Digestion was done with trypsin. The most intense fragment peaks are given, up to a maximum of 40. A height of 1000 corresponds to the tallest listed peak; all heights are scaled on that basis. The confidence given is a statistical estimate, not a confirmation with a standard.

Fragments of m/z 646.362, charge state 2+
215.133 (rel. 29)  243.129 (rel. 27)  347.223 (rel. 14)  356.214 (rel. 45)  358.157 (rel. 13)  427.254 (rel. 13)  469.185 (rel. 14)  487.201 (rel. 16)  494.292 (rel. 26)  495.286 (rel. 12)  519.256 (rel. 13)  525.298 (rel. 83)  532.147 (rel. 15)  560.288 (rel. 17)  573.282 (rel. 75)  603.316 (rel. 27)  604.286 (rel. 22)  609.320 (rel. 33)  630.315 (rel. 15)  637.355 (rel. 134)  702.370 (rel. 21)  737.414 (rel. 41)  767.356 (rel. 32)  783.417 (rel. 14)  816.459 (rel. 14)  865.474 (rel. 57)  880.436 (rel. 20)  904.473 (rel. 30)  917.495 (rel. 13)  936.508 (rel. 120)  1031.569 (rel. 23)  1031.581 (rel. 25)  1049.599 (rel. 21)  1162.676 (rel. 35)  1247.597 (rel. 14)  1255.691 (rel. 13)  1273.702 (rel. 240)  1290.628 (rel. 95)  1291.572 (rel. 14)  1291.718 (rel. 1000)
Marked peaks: 215.133 a2; 243.129 b2; 347.223 y3; 356.214 b3; 427.254 b4; 494.292 y4; 519.256 QKDF internal; 525.298 y9^2; 609.320 y5; 637.355 parent-H2O^2; 737.414 y6; 865.474 y7; 936.508 y8; 1031.581 y9-H2O; 1049.599 y9; 1162.676 y10; 1291.718 parent
Top candidate: EILAQKDFLSK
Estimated confidence: 0.99
PTMs: none
Calculated mass: 1290.7184 Da
Explained intensity: 69%
Bonds covered: 8 of 10
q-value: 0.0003